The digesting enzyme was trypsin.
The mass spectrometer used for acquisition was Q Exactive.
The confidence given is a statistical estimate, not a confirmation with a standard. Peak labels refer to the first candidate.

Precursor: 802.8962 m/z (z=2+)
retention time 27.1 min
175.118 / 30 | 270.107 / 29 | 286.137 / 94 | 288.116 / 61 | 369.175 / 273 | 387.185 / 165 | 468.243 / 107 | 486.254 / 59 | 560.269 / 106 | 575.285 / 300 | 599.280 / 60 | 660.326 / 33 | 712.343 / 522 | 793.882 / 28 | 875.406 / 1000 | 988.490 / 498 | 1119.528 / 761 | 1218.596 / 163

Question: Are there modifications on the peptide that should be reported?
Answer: No, none.

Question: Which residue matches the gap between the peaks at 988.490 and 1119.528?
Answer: A difference of 131.038 is observed; it matches methionine (M), residue mass 131.040.

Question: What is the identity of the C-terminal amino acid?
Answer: Arginine, i.e. R.

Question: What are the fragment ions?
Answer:
| m/z | ion |
|---|---|
| 175.12 | y1+ +R |
| 575.29 | y5+ |
| 712.34 | y6+ +H |
| 875.41 | y7+ +Y |
| 988.49 | y8+ +I |
| 1119.53 | y9+ +M |
| 560.27 | y9++ |
| 1218.60 | y10+ +V |
| 660.33 | y11++ +T |
| 286.14 | b3+ +VGE |
| 387.19 | b4+ +T |
| 486.25 | b5+ +V |
| 369.18 | b4-H2O+ |
| 468.24 | b5-H2O+ |
| 599.28 | b6-H2O+ |
| 793.88 | prec-H2O++ |
| 270.11 | int(GET-H2O) |
| 288.12 | int(GET) |

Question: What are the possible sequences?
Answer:
1. VGETVMIYHSQANR (99%)